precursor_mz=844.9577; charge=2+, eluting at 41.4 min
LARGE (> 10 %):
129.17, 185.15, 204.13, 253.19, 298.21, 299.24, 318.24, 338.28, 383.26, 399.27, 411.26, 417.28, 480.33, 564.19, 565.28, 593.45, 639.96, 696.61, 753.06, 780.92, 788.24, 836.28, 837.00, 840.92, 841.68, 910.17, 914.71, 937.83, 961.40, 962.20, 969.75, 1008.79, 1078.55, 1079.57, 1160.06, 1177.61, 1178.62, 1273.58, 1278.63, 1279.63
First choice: IALITVSDKDTDVNGK (firm, 99%)
Modified residues: none | Formula: C72H125N19O27 | Calculated mass: 1687.8992 Da | Backbone bonds with an ion: 8 of 15 | From protein: Protocadherin 9 (Pcdh9, F8VPK8) | Location: 383-398 | Species: Mus musculus | Measured neutral mass: 1687.901 Da | Order not shown by the fragments: I1-A2, S7-D12, G15-K16
Assignments:
mz,ion
204.13,y2+
318.24,y3+
417.28,y4+
1078.55,y10+
1177.61,y11+
1278.63,y12+
639.96,y12++
696.61,y13++
753.06,y14++
185.15,b2+
298.21,b3+
411.26,b4+
129.17,y1-H2O+
399.27,y4-H2O+
593.45,b6-H2O+
383.26,a4+
836.28,precursor-H2O++
1079.57,y10+ iso1
1279.63,y12+ iso1

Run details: The sample material stems from Mus musculus. Experimental condition: strain: Swiss; material: brain synaptic membrane fraction; time: postnatal day 15; extract: immunoprecipitation, on-bead tryptic digest. Proteins were cut into peptides with trypsin. Precursors were fragmented using HCD; instrument: Orbitrap Fusion Lumos. Expect fragment mass errors of up to 0.5 m/z.